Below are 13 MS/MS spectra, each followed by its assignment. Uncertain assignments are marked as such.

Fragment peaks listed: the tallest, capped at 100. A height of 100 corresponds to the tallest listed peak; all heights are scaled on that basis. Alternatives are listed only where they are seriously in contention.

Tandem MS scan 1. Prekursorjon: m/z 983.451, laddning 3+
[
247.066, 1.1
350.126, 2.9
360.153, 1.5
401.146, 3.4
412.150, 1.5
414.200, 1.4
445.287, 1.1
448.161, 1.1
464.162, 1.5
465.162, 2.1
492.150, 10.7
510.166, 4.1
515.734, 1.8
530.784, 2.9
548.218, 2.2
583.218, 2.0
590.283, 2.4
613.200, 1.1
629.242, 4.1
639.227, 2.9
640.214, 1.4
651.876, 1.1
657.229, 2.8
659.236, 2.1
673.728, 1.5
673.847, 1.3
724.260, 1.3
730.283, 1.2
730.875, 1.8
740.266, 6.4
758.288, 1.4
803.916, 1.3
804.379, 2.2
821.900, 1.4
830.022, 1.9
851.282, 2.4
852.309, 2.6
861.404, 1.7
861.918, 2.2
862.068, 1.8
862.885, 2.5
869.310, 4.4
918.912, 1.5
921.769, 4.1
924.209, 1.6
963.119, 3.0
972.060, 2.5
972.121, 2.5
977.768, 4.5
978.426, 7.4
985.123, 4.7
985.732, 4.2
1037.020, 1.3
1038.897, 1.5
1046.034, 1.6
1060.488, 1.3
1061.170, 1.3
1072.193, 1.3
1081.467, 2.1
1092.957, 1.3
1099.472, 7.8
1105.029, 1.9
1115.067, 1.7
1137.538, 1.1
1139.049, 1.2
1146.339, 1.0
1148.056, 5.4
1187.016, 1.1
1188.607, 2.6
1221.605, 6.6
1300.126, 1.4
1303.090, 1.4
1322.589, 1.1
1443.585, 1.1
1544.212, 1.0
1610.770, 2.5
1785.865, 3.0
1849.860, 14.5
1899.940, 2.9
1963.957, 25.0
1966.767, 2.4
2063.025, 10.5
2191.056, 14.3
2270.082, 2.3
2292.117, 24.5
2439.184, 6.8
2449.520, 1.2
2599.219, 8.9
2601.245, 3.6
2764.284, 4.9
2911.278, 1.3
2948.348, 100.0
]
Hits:
  EGYC[Carbamidomethyl]FTEVLQNM[Oxidation]C[Carbamidomethyl]QIGSSNRNPVTK | fairly high
Ion assignments: 492.150 -> b4-H2O, 510.166 -> b4, 629.242 -> a5, 639.227 -> b5-H2O, 657.229 -> b5, 730.283 -> a6, 730.875 -> y13²⁺, 740.266 -> b6-H2O, 758.288 -> b6, 804.379 -> y14²⁺, 861.404 -> y15²⁺, 869.310 -> b7-H2O, 977.768 -> parent-NH3³⁺, 1081.467 -> b9-H2O, 1099.472 -> b9, 1137.538 -> y20-H2O²⁺, 1187.016 -> b20-H2O²⁺, 1300.126 -> y22²⁺, 1785.865 -> y16-CH4SO, 1849.860 -> y16, 2191.056 -> y19, 2292.117 -> y20, 2439.184 -> y21, 2599.219 -> y22, 2948.348 -> parent

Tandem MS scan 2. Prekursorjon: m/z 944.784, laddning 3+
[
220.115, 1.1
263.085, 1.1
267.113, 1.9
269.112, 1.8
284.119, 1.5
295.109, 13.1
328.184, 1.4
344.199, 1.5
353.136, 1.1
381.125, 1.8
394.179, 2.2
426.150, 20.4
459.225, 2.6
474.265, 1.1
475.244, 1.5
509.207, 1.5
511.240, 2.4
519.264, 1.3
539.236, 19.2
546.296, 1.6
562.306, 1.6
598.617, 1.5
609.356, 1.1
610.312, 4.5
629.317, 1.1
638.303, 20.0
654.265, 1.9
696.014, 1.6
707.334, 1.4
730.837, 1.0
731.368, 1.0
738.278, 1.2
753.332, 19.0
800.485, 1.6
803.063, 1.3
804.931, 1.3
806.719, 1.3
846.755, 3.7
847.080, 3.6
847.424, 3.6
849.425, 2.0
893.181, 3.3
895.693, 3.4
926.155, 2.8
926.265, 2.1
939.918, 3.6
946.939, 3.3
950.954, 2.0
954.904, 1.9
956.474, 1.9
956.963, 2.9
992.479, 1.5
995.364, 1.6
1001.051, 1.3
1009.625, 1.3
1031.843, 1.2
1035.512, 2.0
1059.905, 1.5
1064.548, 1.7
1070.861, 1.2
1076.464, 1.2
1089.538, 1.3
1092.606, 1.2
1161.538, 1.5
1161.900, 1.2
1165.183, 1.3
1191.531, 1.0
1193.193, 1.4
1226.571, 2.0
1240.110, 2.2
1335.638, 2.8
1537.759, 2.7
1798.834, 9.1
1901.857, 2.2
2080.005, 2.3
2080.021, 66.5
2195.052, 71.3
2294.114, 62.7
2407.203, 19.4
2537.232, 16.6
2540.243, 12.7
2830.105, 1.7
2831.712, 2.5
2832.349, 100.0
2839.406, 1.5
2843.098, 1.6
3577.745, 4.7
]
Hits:
  YMMIVDPAISSSGPAGSYRPYDEGLR | fairly high
Ion assignments: 267.113 -> a2, 295.109 -> b2, 328.184 -> int IVD, 344.199 -> int MIV, 426.150 -> b3, 459.225 -> int MIVD, 474.265 -> y4, 475.244 -> int MMIV, 511.240 -> a4, 539.236 -> b4, 610.312 -> a5, 638.303 -> b5, 753.332 -> b6, 803.063 -> y23³⁺, 849.425 -> y7, 956.474 -> y18²⁺, 992.479 -> b19²⁺, 1537.759 -> y14, 1798.834 -> y17, 2080.005 -> y20, 2195.052 -> y21, 2294.114 -> y22, 2407.203 -> y23, 2832.349 -> parent

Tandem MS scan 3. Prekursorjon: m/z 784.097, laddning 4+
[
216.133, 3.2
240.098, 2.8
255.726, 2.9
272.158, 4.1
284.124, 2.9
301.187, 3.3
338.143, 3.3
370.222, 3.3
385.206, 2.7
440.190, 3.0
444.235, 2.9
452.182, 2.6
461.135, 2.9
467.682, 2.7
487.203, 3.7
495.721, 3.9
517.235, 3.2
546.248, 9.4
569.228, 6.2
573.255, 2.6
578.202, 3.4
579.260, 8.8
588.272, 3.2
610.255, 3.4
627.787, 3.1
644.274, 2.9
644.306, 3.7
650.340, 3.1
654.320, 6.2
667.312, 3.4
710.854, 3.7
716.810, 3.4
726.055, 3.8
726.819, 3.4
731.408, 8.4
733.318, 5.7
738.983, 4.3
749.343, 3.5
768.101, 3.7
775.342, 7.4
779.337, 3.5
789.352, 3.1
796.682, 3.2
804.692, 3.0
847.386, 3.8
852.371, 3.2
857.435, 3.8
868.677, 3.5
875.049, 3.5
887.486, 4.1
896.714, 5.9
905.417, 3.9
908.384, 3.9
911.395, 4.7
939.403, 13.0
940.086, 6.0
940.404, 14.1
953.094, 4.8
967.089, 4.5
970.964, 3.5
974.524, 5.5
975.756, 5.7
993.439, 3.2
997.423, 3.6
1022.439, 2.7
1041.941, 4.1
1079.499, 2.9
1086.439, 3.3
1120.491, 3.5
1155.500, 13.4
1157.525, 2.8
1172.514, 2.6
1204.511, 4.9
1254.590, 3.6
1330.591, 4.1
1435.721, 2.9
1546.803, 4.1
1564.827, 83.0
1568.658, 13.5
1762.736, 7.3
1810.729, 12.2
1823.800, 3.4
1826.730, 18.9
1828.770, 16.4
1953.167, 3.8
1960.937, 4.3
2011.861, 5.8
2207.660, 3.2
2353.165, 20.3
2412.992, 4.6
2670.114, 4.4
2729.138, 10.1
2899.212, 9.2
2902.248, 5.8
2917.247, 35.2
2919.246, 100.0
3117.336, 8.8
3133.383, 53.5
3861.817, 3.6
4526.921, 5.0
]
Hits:
  TLTSGGHAEHEGKPYC[Carbamidomethyl]NHPC[Carbamidomethyl]YAAM[Oxidation]FGPK | fairly high
Ion assignments: 301.187 -> y3, 385.206 -> b4-H2O, 579.260 -> y10²⁺, 610.255 -> y15³⁺, 644.306 -> b13-H2O²⁺, 654.320 -> b7, 768.101 -> parent-CH4SO⁴⁺, 911.395 -> b17-H2O²⁺, 940.086 -> y25³⁺, 1120.491 -> b11, 1157.525 -> y10, 1568.658 -> y13, 1828.770 -> y15, 2902.248 -> y26-NH3, 2919.246 -> y26, 3133.383 -> parent

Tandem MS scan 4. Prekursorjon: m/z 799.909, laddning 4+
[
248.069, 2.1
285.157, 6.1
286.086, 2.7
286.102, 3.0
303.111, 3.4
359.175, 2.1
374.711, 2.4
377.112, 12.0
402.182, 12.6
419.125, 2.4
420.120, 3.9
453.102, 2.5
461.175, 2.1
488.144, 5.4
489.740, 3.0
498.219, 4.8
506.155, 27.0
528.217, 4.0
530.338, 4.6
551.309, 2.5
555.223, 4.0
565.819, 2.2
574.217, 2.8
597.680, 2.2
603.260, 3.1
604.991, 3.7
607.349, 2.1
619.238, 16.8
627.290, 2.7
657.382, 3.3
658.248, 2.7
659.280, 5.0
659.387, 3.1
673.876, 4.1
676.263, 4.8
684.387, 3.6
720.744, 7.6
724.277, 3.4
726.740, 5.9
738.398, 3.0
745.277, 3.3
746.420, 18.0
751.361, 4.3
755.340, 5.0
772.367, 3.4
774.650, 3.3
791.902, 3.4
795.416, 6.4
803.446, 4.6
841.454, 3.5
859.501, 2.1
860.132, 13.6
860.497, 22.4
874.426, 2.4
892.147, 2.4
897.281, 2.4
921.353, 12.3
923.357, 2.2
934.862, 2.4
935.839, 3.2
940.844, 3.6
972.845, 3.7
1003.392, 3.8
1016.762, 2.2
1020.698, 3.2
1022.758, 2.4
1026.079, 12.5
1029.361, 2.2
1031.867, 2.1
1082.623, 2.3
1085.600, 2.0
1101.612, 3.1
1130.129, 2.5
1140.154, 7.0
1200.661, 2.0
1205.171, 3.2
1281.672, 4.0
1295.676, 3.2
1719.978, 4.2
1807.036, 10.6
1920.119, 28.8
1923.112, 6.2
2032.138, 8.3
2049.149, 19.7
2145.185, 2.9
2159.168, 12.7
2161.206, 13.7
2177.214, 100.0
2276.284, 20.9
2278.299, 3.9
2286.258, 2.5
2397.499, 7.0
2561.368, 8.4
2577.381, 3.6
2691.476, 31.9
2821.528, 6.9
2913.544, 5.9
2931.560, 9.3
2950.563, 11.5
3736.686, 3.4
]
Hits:
  SC[Carbamidomethyl]EELGNMVQELSGLHVLVNQLSENLKR | high
Ion assignments: 248.069 -> b2, 285.157 -> int LGN, 303.111 -> int GNM, 359.175 -> int MVQ, 377.112 -> b3, 402.182 -> int GNMV, 419.125 -> int C[Carbamidomethyl]EE, 488.144 -> b4-H2O, 506.155 -> b4, 530.338 -> y4, 551.309 -> y9²⁺, 619.238 -> b5, 657.382 -> y11²⁺, 658.248 -> b6-H2O, 659.387 -> y5, 676.263 -> b6, 746.420 -> y6, 795.416 -> parent-H2O⁴⁺, 859.501 -> y7, 860.132 -> y23³⁺, 860.497 -> y15²⁺, 921.353 -> b8, 940.844 -> y25³⁺, 1003.392 -> b9-NH3, 1101.612 -> y9, 1130.129 -> y20-NH3²⁺, 1200.661 -> y10, 1719.978 -> y15, 1807.036 -> y16, 1920.119 -> y17, 2032.138 -> y18-NH3, 2049.149 -> y18, 2159.168 -> y19-H2O, 2177.214 -> y19, 2276.284 -> y20, 2561.368 -> y23-NH3, 2691.476 -> y24, 2931.560 -> y26-H2O

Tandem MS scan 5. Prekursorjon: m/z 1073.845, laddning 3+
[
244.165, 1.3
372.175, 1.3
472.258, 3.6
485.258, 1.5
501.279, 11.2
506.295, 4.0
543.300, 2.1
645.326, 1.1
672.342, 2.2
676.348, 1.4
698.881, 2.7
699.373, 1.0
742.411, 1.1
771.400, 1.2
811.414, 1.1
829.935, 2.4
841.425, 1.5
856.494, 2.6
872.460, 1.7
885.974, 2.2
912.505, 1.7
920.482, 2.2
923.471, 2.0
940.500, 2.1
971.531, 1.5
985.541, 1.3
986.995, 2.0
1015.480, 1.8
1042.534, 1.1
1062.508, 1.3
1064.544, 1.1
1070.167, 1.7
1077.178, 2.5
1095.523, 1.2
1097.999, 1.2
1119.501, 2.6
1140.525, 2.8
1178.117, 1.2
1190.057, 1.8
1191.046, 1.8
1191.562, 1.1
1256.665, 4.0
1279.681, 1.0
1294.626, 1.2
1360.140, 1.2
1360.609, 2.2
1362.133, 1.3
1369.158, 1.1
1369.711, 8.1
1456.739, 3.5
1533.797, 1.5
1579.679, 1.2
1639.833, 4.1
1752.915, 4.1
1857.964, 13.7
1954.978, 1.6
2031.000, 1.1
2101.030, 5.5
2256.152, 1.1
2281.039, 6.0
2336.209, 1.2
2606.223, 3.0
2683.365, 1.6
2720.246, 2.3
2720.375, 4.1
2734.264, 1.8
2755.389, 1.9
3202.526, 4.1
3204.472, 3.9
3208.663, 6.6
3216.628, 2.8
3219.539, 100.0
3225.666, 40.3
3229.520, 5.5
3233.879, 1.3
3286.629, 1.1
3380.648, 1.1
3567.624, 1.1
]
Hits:
  LEELENLVSSLREQC[Carbamidomethyl]TAGAGC[Carbamidomethyl]C[Carbamidomethyl]LQPATGR | fairly high
Ion assignments: 372.175 -> b3, 485.258 -> b4, 501.279 -> y5, 742.411 -> y7, 841.425 -> b7, 912.505 -> a8, 923.471 -> b8-NH3, 940.500 -> b8, 986.995 -> b17²⁺, 1015.480 -> b18²⁺, 1119.501 -> y10, 1140.525 -> y21²⁺, 1190.057 -> y22²⁺, 1294.626 -> y24-H2O²⁺, 1360.140 -> b24²⁺, 1579.679 -> y15, 1954.978 -> b17-H2O, 2101.030 -> b19, 2606.223 -> y24, 3219.539 -> parent

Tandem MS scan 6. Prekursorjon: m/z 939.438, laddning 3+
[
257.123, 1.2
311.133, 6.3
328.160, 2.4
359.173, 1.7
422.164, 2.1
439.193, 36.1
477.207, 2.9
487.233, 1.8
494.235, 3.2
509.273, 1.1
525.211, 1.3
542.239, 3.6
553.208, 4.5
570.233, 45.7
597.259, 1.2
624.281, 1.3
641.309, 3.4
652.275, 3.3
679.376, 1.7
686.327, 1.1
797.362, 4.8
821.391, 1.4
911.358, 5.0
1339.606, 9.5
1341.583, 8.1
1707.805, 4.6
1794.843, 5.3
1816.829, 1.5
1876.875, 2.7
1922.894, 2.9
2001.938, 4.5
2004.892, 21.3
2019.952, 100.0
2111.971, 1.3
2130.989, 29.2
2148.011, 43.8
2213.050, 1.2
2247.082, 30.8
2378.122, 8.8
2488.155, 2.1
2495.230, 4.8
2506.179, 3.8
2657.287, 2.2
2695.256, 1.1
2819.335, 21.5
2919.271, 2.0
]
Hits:
  HDSVDSGVSKGAYAGITGNPSGWHSSSR | low
Ion assignments: 439.193 -> b4, 1816.829 -> b19, 2001.938 -> y20-H2O, 2019.952 -> y20, 2378.122 -> y24

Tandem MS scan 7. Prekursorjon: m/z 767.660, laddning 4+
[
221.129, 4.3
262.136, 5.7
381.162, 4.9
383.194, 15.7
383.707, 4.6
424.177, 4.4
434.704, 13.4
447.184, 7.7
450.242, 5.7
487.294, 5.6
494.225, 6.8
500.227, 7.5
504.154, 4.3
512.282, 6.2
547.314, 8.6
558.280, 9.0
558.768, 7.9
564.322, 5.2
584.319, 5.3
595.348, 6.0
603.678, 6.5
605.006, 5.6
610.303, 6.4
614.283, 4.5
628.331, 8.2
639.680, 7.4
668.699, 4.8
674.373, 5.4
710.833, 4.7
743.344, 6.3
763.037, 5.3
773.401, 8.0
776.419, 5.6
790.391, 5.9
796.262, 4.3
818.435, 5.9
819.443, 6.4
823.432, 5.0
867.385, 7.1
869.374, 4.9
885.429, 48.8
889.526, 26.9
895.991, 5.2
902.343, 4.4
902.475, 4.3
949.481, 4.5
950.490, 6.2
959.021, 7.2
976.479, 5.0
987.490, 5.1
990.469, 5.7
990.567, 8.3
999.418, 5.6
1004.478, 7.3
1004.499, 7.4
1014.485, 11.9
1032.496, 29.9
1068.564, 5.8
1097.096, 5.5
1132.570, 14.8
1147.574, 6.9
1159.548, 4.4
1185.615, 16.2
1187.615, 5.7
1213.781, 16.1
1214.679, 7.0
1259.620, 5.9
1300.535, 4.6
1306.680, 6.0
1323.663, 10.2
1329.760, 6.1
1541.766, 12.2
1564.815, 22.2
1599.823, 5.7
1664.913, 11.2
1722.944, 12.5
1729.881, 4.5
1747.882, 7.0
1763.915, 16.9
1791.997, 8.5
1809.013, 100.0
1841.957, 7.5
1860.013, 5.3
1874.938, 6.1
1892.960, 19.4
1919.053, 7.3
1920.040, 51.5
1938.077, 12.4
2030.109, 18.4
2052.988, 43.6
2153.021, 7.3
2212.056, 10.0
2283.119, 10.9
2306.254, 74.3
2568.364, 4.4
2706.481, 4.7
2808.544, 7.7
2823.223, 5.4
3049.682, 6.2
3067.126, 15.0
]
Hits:
  MQTKPNANFVQPGDLVLSHTPGQPLHIK | fairly high
Ion assignments: 383.194 -> int PGDL, 434.704 -> b8-NH3²⁺, 564.322 -> y10²⁺, 595.348 -> int PGDLVL, 603.678 -> y17³⁺, 819.443 -> y15-NH3²⁺, 885.429 -> b8, 889.526 -> y8, 895.991 -> y17-H2O²⁺, 990.567 -> y9, 1004.499 -> a9, 1014.485 -> b9-H2O, 1032.496 -> b9, 1214.679 -> y11, 1259.620 -> b11, 1791.997 -> y17-NH3, 1809.013 -> y17, 1919.053 -> y18-H2O, 1920.040 -> y18-NH3, 2808.544 -> y26

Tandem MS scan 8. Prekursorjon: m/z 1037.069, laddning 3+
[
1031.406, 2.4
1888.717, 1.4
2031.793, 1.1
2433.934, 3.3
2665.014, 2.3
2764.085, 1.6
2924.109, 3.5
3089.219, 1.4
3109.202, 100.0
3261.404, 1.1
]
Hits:
  GQC[Carbamidomethyl]VNTPGDFEC[Carbamidomethyl]KC[Carbamidomethyl]DEGYESGFM[Oxidation]M[Oxidation]MK | very low
  GQC[Carbamidomethyl]VNTPGDFEC[Carbamidomethyl]KC[Carbamidomethyl]DEGYESGFM[Oxidation]MM[Oxidation]K | very low
  GQC[Carbamidomethyl]VNTPGDFEC[Carbamidomethyl]KC[Carbamidomethyl]DEGYESGFMM[Oxidation]M[Oxidation]K | very low
Ion assignments (best match): 1031.406 -> parent-NH3³⁺, 2665.014 -> y22, 2764.085 -> y23, 2924.109 -> y24

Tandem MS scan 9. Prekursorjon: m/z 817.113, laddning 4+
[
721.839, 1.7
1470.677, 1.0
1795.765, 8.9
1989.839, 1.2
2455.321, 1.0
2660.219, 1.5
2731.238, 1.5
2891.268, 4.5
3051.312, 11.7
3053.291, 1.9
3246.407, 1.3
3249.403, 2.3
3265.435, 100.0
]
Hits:
  TLC[Carbamidomethyl]C[Carbamidomethyl]ATVGRAWGHPC[Carbamidomethyl]EMC[Carbamidomethyl]PAQPHPC[Carbamidomethyl]RR | low
Ion assignments: 1470.677 -> b13, 1795.765 -> y14, 1989.839 -> y16, 2660.219 -> y22, 2731.238 -> y23, 2891.268 -> y24, 3051.312 -> y25, 3265.435 -> parent

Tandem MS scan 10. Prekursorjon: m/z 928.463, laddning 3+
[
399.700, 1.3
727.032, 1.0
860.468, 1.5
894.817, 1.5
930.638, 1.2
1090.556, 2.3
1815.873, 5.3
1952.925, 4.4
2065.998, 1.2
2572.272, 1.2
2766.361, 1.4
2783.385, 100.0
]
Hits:
  NVDYLLIHGTADDNVHFQNSAQIAK | low
Ion assignments: 1815.873 -> y17, 1952.925 -> y18, 2065.998 -> y19, 2783.385 -> parent

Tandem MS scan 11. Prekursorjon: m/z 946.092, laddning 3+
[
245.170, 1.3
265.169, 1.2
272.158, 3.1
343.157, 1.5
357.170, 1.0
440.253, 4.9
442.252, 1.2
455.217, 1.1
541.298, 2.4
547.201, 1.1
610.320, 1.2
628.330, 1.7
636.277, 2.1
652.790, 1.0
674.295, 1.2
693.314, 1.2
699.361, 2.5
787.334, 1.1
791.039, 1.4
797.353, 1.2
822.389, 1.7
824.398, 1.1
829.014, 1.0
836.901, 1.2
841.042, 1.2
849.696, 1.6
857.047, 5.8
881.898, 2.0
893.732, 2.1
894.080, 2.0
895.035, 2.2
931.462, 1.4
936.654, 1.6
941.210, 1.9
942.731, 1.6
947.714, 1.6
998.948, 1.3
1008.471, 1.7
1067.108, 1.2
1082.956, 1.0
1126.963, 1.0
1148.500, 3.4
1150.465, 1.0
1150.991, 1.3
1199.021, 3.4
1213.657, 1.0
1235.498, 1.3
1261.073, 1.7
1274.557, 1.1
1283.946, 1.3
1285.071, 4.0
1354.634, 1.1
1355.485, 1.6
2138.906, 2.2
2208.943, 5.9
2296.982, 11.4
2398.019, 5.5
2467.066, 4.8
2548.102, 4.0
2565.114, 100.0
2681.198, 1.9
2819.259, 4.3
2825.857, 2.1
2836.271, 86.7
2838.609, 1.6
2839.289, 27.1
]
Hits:
  TGLPATSAMDEGLTSGHSDWSVGSEESK | fairly high
Ion assignments: 272.158 -> b3, 440.253 -> b5, 541.298 -> b6, 610.320 -> b7-H2O, 628.330 -> b7, 636.277 -> y6, 674.295 -> y12²⁺, 699.361 -> b8, 822.389 -> y8, 881.898 -> y17²⁺, 998.948 -> b20-H2O²⁺, 1008.471 -> y9, 1148.500 -> y22²⁺, 1199.021 -> y23²⁺, 1274.557 -> y25-NH3²⁺, 2208.943 -> y21, 2548.102 -> y25-NH3, 2565.114 -> y25, 2836.271 -> parent

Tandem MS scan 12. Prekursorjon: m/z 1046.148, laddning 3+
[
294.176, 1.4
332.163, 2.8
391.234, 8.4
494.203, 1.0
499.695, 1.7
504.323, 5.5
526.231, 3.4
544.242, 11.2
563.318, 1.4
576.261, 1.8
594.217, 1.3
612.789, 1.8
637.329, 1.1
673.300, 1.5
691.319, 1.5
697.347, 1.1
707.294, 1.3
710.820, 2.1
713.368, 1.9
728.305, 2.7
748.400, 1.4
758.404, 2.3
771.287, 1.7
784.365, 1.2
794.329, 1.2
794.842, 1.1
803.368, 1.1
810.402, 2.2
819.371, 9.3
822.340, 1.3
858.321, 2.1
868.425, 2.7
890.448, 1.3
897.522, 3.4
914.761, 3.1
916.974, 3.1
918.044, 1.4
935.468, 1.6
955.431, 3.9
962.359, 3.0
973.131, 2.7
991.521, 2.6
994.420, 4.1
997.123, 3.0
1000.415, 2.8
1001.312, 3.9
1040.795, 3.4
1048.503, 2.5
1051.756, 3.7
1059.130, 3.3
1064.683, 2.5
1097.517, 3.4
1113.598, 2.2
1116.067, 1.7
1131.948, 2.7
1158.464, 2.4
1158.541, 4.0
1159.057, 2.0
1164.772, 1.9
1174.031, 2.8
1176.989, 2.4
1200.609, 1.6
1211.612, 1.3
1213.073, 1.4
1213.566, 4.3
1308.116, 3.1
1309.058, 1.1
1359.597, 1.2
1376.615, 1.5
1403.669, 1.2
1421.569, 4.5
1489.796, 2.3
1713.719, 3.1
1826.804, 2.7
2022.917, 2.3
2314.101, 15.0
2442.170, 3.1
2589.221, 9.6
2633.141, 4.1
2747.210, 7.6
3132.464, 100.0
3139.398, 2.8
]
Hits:
  MDC[Carbamidomethyl]HGGISGTIYEYGALTIDGEEYIPFK | fairly high
Ion assignments: 294.176 -> y2, 391.234 -> y3, 499.695 -> b10-H2O²⁺, 504.323 -> y4, 748.400 -> y13²⁺, 771.287 -> b7, 858.321 -> b8, 1097.517 -> y9, 1421.569 -> b13, 2633.141 -> b24

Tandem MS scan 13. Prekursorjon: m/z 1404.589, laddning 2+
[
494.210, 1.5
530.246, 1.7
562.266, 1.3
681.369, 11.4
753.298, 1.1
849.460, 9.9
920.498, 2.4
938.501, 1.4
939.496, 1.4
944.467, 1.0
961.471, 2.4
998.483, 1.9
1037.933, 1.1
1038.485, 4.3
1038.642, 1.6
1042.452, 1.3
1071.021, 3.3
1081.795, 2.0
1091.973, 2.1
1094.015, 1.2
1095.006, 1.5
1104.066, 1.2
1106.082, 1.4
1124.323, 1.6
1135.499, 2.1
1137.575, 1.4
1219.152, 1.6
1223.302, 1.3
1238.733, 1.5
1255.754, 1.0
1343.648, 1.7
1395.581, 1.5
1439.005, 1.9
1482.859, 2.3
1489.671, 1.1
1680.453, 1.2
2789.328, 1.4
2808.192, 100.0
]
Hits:
  FDMPDFEDDGGPYGESEAPAPPGPGTR | low
Ion assignments: 681.369 -> y7, 753.298 -> b6, 849.460 -> y9, 920.498 -> y10, 1395.581 -> parent-H2O²⁺

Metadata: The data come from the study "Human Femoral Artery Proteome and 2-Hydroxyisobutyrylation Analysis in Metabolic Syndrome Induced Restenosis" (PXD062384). Sampled organism(s): Homo sapiens. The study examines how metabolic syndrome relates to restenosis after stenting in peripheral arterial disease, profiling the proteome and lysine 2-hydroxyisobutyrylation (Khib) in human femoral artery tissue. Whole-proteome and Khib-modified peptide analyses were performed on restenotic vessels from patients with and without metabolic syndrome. The digest was prepared with trypsin. Analysis was carried out on timsTOF Pro. Fragment m/z values are singly charged equivalents where a charge could be assigned, and as recorded otherwise.